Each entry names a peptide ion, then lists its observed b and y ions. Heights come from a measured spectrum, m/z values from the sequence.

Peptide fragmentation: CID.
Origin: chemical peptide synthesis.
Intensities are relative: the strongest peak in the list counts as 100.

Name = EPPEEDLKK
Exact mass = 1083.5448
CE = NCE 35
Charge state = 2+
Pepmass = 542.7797
Mass | intensity | assignment
---: | ---: | ---:
227.1026 | 6 | b(2)
275.2078 | 1 | y(2)
388.2918 | 10 | y(3)
429.7320 | 47 | y(7)^2
453.1980 | 2 | b(4)
469.7269 | 7 | b(8)^2
478.2584 | 100 | y(8)^2
503.3188 | 9 | y(4)
582.2406 | 1 | b(5)
632.3614 | 5 | y(5)
697.2675 | 1 | b(6)
761.4039 | 2 | y(6)
858.4567 | 14 | y(7)
938.4465 | 5 | b(8)
$$$$

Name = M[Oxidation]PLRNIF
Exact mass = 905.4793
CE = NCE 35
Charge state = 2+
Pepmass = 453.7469
Mass | intensity | assignment
---: | ---: | ---:
166.0863 | 44 | y(1)
245.0954 | 8 | b(2)
279.1703 | 4 | y(2)
314.6654 | 8 | b(5)^2
331.7029 | 1 | y(5)^2
358.1795 | 12 | b(3)
371.2074 | 100 | b(6)^2
380.2292 | 14 | y(6)^2
393.2133 | 5 | y(3)
514.2806 | 8 | b(4)
549.3143 | 12 | y(4)
628.3235 | 10 | b(5)
662.3984 | 11 | y(5)
741.4076 | 45 | b(6)
759.4512 | 6 | y(6)
$$$$

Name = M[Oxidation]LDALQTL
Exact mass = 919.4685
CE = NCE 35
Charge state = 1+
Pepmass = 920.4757
Mass | intensity | assignment
---: | ---: | ---:
261.1267 | 2 | b(2)
361.2082 | 3 | y(3)
376.1537 | 8 | b(3)
447.1908 | 22 | b(4)
474.2922 | 4 | y(4)
545.3293 | 3 | y(5)
560.2748 | 60 | b(5)
660.3563 | 7 | y(6)
688.3334 | 88 | b(6)
789.3811 | 100 | b(7)
$$$$

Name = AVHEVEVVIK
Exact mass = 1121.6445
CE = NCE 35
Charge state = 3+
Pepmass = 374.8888
Mass | intensity | assignment
---: | ---: | ---:
147.1128 | 7 | y(1)
171.1128 | 8 | b(2)
180.1363 | 4 | y(3)^2
219.1108 | 2 | b(4)^2
229.6705 | 18 | y(4)^2
260.1969 | 20 | y(2)
268.6450 | 9 | b(5)^2
294.1918 | 2 | y(5)^2
308.1717 | 3 | b(3)
333.1663 | 45 | b(6)^2
343.7260 | 4 | y(6)^2
359.2653 | 100 | y(3)
382.7005 | 6 | b(7)^2
408.2473 | 2 | y(7)^2
432.2347 | 7 | b(8)^2
437.2143 | 6 | b(4)
458.3337 | 66 | y(4)
476.7767 | 38 | y(8)^2
488.7767 | 2 | b(9)^2
526.3110 | 16 | y(9)^2
536.2827 | 14 | b(5)
587.3763 | 15 | y(5)
665.3253 | 28 | b(6)
764.3937 | 10 | b(7)
863.4622 | 2 | b(8)
$$$$

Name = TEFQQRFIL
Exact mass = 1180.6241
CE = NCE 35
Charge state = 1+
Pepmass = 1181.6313
Mass | intensity | assignment
---: | ---: | ---:
378.1660 | 2 | b(3)
506.2245 | 2 | b(4)
548.3555 | 3 | y(4)
634.2831 | 3 | b(5)
676.4141 | 3 | y(5)
790.3842 | 24 | b(6)
804.4727 | 3 | y(6)
937.4526 | 13 | b(7)
951.5411 | 100 | y(7)
1050.5367 | 20 | b(8)
1080.5836 | 4 | y(8)
$$$$

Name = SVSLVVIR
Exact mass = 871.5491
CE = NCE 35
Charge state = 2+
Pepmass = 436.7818
Mass | intensity | assignment
---: | ---: | ---:
175.1190 | 5 | y(1)
187.1077 | 32 | b(2)
274.1397 | 6 | b(3)
288.2030 | 10 | y(2)
343.7316 | 7 | y(6)^2
387.2238 | 30 | b(4)
393.2658 | 1 | y(7)^2
486.3398 | 36 | y(4)
585.3607 | 5 | b(6)
599.4239 | 8 | y(5)
686.4559 | 100 | y(6)
698.4447 | 3 | b(7)
$$$$

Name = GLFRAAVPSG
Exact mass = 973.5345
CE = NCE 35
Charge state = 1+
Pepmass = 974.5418
Mass | intensity | assignment
---: | ---: | ---:
318.1812 | 1 | b(3)
359.1925 | 2 | y(4)
474.2823 | 34 | b(4)
545.3195 | 11 | b(5)
616.3566 | 30 | b(6)
657.3679 | 13 | y(7)
715.4250 | 100 | b(7)
804.4363 | 11 | y(8)
812.4777 | 24 | b(8)
899.5098 | 89 | b(9)
917.5203 | 22 | y(9)
$$$$

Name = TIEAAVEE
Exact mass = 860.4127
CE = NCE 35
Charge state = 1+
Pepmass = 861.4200
Mass | intensity | assignment
---: | ---: | ---:
415.2187 | 8 | b(4)
447.2086 | 8 | y(4)
486.2558 | 11 | b(5)
585.3243 | 55 | b(6)
714.3668 | 100 | b(7)
$$$$

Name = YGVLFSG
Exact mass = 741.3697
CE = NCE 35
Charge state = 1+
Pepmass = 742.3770
Mass | intensity | assignment
---: | ---: | ---:
221.0921 | 4 | b(2)
310.1397 | 3 | y(3)
320.1605 | 21 | b(3)
423.2238 | 9 | y(4)
433.2445 | 27 | b(4)
522.2922 | 3 | y(5)
579.3137 | 1 | y(6)
580.3130 | 100 | b(5)
667.3450 | 37 | b(6)
$$$$

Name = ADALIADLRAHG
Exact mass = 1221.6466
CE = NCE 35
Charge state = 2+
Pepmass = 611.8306
Mass | intensity | assignment
---: | ---: | ---:
187.0713 | 2 | b(2)
213.0982 | 4 | y(2)
258.1085 | 22 | b(3)
284.1353 | 5 | y(3)
334.6774 | 2 | y(6)^2
370.1959 | 4 | y(7)^2
371.1925 | 28 | b(4)
426.7379 | 14 | y(8)^2
440.2365 | 13 | y(4)
470.2665 | 4 | b(9)^2
483.2800 | 13 | y(9)^2
484.2766 | 23 | b(5)
518.7985 | 68 | y(10)^2
553.3205 | 52 | y(5)
555.3137 | 15 | b(6)
574.3146 | 49 | b(11)^2
576.3120 | 14 | y(11)^2
668.3475 | 35 | y(6)
670.3406 | 10 | b(7)
739.3846 | 100 | y(7)
783.4247 | 2 | b(8)
852.4686 | 65 | y(8)
939.5258 | 11 | b(9)
965.5527 | 3 | y(9)
1010.5629 | 17 | b(10)
$$$$